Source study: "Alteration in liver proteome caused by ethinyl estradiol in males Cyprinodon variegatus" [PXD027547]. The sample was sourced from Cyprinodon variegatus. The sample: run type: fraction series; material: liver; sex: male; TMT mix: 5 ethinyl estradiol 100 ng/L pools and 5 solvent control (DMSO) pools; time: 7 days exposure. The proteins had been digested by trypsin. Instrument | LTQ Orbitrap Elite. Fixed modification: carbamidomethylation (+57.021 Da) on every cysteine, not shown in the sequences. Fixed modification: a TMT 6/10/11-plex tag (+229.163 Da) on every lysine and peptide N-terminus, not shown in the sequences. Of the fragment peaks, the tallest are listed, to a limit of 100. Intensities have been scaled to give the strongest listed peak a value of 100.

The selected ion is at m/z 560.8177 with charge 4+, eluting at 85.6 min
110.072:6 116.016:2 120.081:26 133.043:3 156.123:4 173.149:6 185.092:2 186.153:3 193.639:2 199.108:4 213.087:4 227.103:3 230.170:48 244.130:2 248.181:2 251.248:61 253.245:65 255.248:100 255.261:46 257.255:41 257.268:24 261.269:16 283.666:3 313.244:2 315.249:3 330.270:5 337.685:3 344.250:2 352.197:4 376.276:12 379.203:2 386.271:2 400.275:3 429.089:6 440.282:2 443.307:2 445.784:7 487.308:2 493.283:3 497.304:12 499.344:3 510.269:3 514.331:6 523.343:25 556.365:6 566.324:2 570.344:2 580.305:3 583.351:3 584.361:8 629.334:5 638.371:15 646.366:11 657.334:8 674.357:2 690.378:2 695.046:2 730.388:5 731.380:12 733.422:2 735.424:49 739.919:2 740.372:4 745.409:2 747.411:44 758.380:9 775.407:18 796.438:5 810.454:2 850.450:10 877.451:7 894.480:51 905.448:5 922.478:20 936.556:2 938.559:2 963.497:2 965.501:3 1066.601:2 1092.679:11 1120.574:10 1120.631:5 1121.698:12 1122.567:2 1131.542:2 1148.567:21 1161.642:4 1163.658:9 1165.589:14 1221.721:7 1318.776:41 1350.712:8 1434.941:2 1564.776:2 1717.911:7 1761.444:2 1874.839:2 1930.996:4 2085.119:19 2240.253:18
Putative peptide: RAGCTFPEKPDFK
Conf.: 0.99
Backbone bonds with an ion: 11 of 12
Residues whose order the peaks leave open: A2-G3
Marked peaks: y1 = 376.276, y2 = 523.343, y3 = 638.371, y4 = 735.424, y5 = 1092.679, y6 = 1221.721, y7 = 1318.776, y8^2 = 733.422, b1 = 386.271, b1^2 = 193.639, b3 = 514.331, b4 = 674.357, b4^2 = 337.685, b5 = 775.407, b6 = 922.478, b7^2 = 510.269, b8 = 1148.567, b11 = 1717.911, b2-NH3 = 440.282, b3-NH3 = 497.304, b4-NH3 = 657.334, b5-NH3 = 758.380, b5-H2O^2 = 379.203, b6-NH3 = 905.448, b8-NH3 = 1131.542, b11-H2O^2 = 850.450, a4 = 646.366, a5 = 747.411, a6 = 894.480, a8 = 1120.574, precursor^2 = 1120.631, precursor = 2240.253, int KPD = 570.344, int PEK = 584.361, int PEKPD = 796.438, F immonium = 120.081, C(cam) immonium = 133.043, cleaved tag = 230.170